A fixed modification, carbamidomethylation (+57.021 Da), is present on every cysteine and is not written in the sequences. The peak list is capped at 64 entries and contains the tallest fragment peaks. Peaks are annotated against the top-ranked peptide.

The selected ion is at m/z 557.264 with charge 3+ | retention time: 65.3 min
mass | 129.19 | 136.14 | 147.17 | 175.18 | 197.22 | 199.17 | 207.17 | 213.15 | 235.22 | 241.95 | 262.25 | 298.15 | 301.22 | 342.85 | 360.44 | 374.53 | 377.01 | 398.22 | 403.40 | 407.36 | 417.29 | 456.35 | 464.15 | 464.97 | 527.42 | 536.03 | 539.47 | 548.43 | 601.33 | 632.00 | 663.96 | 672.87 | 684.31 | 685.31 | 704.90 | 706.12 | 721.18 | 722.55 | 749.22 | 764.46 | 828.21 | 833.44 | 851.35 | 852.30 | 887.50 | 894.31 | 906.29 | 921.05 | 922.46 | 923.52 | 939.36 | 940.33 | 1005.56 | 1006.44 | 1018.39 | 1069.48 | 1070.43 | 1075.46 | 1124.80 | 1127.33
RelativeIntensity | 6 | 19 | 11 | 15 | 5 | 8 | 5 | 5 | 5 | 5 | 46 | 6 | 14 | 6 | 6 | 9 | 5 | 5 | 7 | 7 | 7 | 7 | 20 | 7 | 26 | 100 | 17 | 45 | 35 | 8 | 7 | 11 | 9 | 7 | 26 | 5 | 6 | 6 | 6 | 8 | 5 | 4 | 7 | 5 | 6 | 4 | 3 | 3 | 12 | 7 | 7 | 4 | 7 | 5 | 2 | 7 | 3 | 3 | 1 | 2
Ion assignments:
  175.18 y1 +R
  262.25 y2 +S
  464.15 y4 +SD
  601.33 y5 +H
  906.29 y8 +SAM[Oxidation]
  235.22 b2 +SF
  764.46 b6
  851.35 b7 +S
  922.46 b8 +A
  704.90 b12 2+
  833.44 b7-H2O
  207.17 a2
  301.22 b5 2+ or y5 2+
  136.14 imm(Y)
  464.97 y4 iso1
  923.52 b8 iso1
Leading candidate: SFRPIYSAM[Oxidation]HSDSR
Probability correct: 0.98
Competing matches: nothing close
Modified residues: oxidation on M9 | Chemical formula: C71H108N22O23S | Calculated monoisotopic mass: 1668.7678 Da | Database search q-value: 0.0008 | From protein: Crystallin, beta A1b (cryba1b, Q6DGY4) | Organism: Danio rerio | Neutral mass: 1668.770 Da | Termini: one end was not made by the enzyme | Order taken from the database: S1-F2, R3-Y6, S11-D12

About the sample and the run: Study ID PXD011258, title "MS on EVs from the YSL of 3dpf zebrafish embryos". Species: Danio rerio. The study characterises extracellular vesicles (exosomes) in zebrafish using CD63-pHluorin as a marker. EVs from cultured zebrafish fibroblasts were profiled first. Then EVs from dissociated 3 dpf embryos expressing CD63-pHluorin in the yolk syncytial layer were enriched by GFP-trap and compared with a background pull-down from non-expressing control embryos. Experimental condition: material: extracellular vesicles. Proteins were cut into peptides with trypsin. Instrument: LTQ Orbitrap, HCD. The fragment scans are low resolution (about ±0.5 m/z).